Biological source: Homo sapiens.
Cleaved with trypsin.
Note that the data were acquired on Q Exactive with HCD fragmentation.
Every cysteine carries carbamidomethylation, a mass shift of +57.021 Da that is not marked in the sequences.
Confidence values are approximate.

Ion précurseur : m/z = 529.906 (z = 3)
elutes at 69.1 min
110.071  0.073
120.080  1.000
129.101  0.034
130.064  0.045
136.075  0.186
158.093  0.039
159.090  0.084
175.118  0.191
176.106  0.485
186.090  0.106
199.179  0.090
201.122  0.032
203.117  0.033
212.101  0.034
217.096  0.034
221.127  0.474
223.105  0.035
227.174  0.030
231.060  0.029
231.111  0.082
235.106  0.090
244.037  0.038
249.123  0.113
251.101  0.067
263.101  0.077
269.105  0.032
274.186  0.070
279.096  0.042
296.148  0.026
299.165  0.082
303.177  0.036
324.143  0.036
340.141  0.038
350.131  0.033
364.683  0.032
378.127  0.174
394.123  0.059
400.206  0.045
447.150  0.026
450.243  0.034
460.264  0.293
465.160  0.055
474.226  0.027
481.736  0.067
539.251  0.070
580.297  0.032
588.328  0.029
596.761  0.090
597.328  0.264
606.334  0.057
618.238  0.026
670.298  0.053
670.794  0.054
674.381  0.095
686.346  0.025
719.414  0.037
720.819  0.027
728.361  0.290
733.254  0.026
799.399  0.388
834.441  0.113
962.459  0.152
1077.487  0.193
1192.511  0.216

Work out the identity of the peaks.
175.118 is y1 | 274.186 is y2 | 460.264 is y3 | 597.328 is y4 | 299.165 is y4^2+ | 728.361 is y5 | 364.683 is y5^2+ | 799.399 is y6 | 400.206 is y6^2+ | 962.459 is y7 | 481.736 is y7^2+ | 1077.487 is y8 | 539.251 is y8^2+ | 1192.511 is y9 | 596.761 is y9^2+ | 670.298 is y10^2+ | 720.819 is y11^2+ | 249.123 is b2 | 158.093 is y1-NH3 | 580.297 is y4-NH3 | 231.111 is b2-H2O | 221.127 is a2 | 231.060 is internal-DD | 235.106 is internal-YA | 251.101 is internal-DY-CO | 263.101 is internal-FD | 269.105 is internal-MH | 279.096 is internal-DY | 296.148 is internal-HW-CO | 324.143 is internal-HW | 340.141 is internal-AMH | 350.131 is internal-DYA | 378.127 is internal-FDD | 394.123 is internal-DDY | 465.160 is internal-DDYA | 110.071 is imm. H | 120.080 is imm. F | 136.075 is imm. Y | 159.090 is imm. W | 670.794 is y10^2+ 13C

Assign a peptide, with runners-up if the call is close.
FTFDDYAMHWVR
Confidence in the match: 99%

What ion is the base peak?
The peak at m/z 120.080 belongs to imm. F, i.e. the immonium ion of phenylalanine.

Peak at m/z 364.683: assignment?
The ion y5^2+ accounts for m/z 364.683: the last 5 residues (MHWVR), charge 2+.